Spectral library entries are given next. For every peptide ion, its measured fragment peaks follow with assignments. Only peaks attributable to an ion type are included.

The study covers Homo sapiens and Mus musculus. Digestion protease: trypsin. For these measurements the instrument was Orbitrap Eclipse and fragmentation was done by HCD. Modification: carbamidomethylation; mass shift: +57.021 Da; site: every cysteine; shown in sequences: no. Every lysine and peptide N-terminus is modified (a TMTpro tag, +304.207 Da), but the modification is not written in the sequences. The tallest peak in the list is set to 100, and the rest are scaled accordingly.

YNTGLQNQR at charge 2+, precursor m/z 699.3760
  175.119,100% (y_1)
  286.151,20% (y_2-NH3)
  305.215,32% (whole tag)
  400.194,34% (y_3-NH3)
  468.278,29% (b_1)
  582.321,22% (b_2)
  683.368,20% (b_3)
  715.385,38% (y_6)
  740.390,61% (b_4)
  816.432,30% (y_7)
  853.474,41% (b_5)
  913.449,24% (y_8-NH3)
  930.475,49% (y_8)
Chance of being right: 99%

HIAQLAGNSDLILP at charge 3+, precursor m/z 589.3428
  172.071,4% (internal-GN)
  202.082,4% (internal-NS)
  221.640,3% (b_1++)
  229.154,12% (y_2)
  278.182,8% (b_2++)
  305.214,4% (whole tag)
  313.187,3% (internal-IAQ)
  313.701,11% (b_3++)
  374.131,4% (internal-GNSD)
  377.730,100% (b_4++)
  414.278,7% (a_1)
  434.272,40% (b_5++)
  442.273,42% (b_1)
  469.790,19% (b_6++)
  498.302,13% (b_7++)
  527.362,3% (a_2)
  555.324,5% (b_8++)
  555.357,24% (b_2)
  555.824,6% (b_8++ iso1)
  598.839,4% (b_9++)
  599.340,4% (b_9++ iso1)
  626.394,32% (b_3)
  647.346,4% (b_10-H2O++)
  647.842,9% (b_10-NH3++)
  656.352,13% (b_10++)
  656.854,16% (b_10++ iso1)
  726.458,3% (a_4)
  754.452,26% (b_4)
  867.536,13% (b_5)
  938.573,9% (b_6)
  995.595,4% (b_7)
  1311.696,4% (b_10)
Chance of being right: 99%